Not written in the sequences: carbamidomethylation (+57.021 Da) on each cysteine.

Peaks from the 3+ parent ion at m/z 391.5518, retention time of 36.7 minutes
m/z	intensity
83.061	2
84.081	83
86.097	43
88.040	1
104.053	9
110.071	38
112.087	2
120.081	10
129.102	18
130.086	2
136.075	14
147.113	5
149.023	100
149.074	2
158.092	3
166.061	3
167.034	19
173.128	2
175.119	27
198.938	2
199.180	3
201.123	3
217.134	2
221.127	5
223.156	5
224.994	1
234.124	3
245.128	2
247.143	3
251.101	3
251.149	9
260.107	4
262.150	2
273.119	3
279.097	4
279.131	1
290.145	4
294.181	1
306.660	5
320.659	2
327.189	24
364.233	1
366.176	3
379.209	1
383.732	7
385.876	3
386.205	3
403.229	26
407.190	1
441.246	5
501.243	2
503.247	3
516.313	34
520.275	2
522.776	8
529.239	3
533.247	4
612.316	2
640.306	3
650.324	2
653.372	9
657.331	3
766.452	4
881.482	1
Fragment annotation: 175.119 [y1 +R], 290.145 [y2 +D], 403.229 [y3 +I], 516.313 [y4 +I], 653.372 [y5 +H], 327.189 [y5++], 766.452 [y6 +L], 383.732 [y6++], 881.482 [y7 +D], 441.246 [y7++], 522.776 [y8++ +Y], 407.190 [b3 +KYD], 520.275 [b4 +L], 657.331 [b5 +H], 158.092 [y1-NH3], 273.119 [y2-NH3], 386.205 [y3-NH3], 503.247 [b4-NH3], 640.306 [b5-NH3], 320.659 [b5-NH3++], 385.876 [precursor-NH3+++], 223.156 [int(LH-CO)], 251.101 [int(YD-CO)], 251.149 [int(LH)], 279.097 [int(YD)], 364.233 [int(LHI)], 366.176 [int(DLH)], 529.239 [int(YDLH)], 84.081 [immonium K-NH3], 86.097 [immonium L/I], 88.040 [immonium D], 110.071 [immonium H], 112.087 [immonium R-NH3], 136.075 [immonium Y]
Peptide candidates:
#1 KYDLHIIDR | 99%
Modified residues: none
Formula: C53H85N15O15
Theoretical neutral mass: 1171.6350 Da
Explained intensity: 63%
Bonds covered: 8 of 8
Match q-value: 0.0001
Neutral mass: 1171.634 Da
Order not fixed by the main ion series: none

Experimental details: Proteins co-extracted from frozen feces (Qiagen AllPrep, APP buffer precipitation); 1 µg run into one SDS gel band, in-gel reduction, alkylation and trypsin digestion; nanoLC-MS/MS with a 120 min gradient on a Q Exactive HF, data-dependent top-10. Sample details: organism: human gut metagenome; material: feces; clinical group: healthy; extract: protein fraction from sequential DNA/RNA/protein extraction, in-gel tryptic digest. Digestion of the proteins employed trypsin. Instrument for these spectra: Q Exactive HF.